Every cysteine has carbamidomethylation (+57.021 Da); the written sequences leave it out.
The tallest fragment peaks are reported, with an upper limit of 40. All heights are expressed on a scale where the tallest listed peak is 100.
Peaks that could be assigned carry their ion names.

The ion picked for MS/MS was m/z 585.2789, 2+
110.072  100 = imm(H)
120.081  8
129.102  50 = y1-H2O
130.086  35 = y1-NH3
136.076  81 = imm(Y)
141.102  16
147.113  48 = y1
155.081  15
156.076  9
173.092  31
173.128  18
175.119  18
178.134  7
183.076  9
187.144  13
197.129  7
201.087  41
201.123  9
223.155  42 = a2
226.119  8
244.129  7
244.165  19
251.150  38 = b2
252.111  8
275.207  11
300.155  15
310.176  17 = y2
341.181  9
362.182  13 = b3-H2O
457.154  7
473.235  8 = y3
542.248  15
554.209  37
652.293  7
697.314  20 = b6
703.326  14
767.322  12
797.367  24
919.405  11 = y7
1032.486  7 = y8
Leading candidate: HLETTDYYK 99%
PTMs: none | Formula: C53H76N12O18 | Theoretical neutral mass: 1168.5401 Da | Error: +2.7 ppm | Cleavages seen: 5 of 8 | Measured neutral mass: 1168.543 Da

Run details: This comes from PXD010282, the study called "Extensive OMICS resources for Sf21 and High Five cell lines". Species listed for the study: Spodoptera frugiperda and Trichoplusia ni. Recorded for this sample: strain: Sf21; material: cells; extract: tryptic peptides, high pH reversed-phase prefractionated; method: MaxQuant Andromeda peak list, HCD FTMS. Proteins were proteolysed with trypsin. These are deconvoluted peaks, so an ion of higher charge, the precursor included, can appear at its 1+ m/z.